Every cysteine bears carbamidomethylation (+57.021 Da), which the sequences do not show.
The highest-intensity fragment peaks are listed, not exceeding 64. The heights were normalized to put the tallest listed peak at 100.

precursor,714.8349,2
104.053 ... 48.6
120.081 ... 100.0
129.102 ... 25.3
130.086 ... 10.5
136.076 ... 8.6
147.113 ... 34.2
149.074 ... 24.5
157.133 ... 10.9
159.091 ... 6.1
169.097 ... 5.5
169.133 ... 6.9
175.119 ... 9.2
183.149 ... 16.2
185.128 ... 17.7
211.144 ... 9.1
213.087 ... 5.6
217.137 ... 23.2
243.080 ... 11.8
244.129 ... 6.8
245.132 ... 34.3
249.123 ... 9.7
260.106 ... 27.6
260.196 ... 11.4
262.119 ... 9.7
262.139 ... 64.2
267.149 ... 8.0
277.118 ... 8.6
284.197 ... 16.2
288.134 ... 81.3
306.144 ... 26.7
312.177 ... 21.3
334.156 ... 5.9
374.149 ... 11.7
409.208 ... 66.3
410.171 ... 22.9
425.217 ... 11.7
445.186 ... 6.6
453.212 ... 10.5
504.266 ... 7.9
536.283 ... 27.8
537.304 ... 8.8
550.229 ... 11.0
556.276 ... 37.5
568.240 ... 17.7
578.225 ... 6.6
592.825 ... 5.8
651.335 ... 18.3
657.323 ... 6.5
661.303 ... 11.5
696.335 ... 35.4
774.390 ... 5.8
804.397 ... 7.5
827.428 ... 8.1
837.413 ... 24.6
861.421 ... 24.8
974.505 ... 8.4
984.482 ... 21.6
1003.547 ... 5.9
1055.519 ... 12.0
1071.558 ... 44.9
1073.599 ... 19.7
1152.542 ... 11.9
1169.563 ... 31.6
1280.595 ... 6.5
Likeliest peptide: MQNAFWFEDIK
Confidence in the match: 0.99
Formula: C67H93N15O18S
Precursor mass error: +0.6 ppm
Explained intensity: 34%
Identified fragments: y1 +K (147.113); y2 +I (260.196); y4 +ED (504.266); y5 +F (651.335); y6 +W (837.413); y7 +F (984.482); y8 +A (1055.519); y9 +N (1169.563); b2 +MQ (260.106); b3 +N (374.149); b4 +A (445.186); y1-H2O (129.102); y1-NH3 (130.086); y9-NH3 (1152.542); y10-NH3 (1280.595); b2-NH3 (243.080); int. WFED (578.225); immonium M (104.053); immonium F (120.081); immonium W (159.091)

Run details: Proteins were subjected to digestion with trypsin. Tandem mass spectra were obtained on Orbitrap Exploris 480 by means of HCD fragmentation.